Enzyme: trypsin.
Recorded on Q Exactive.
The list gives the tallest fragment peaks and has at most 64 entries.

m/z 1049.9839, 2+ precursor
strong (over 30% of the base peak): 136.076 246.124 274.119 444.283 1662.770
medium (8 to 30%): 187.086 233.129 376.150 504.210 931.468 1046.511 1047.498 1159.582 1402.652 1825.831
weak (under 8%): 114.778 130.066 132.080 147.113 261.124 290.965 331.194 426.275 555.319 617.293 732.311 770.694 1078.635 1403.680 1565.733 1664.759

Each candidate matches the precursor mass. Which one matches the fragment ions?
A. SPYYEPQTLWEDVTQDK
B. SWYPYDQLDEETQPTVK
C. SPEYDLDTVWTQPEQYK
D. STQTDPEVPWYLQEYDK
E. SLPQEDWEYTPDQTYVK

B, namely SWYPYDQLDEETQPTVK. Matched b and y ions stand at 1 for A, 10 for B, 1 for C, 1 for D and 1 for E.

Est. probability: 0.99
Fragment matches: {"Y immonium": 136.08, "y1": 147.11, "internal-YP-CO": 233.13, "a2": 246.12, "internal-YP": 261.12, "b2": 274.12, "internal-PYD": 376.15, "y4-H2O": 426.28, "y4": 444.28, "internal-PYDQ": 504.21, "y5-NH3": 555.32, "internal-PYDQL": 617.29, "y8": 931.47, "y9": 1046.51, "y10": 1159.58, "y12": 1402.65, "y13": 1565.73, "y14": 1662.77, "y15": 1825.83}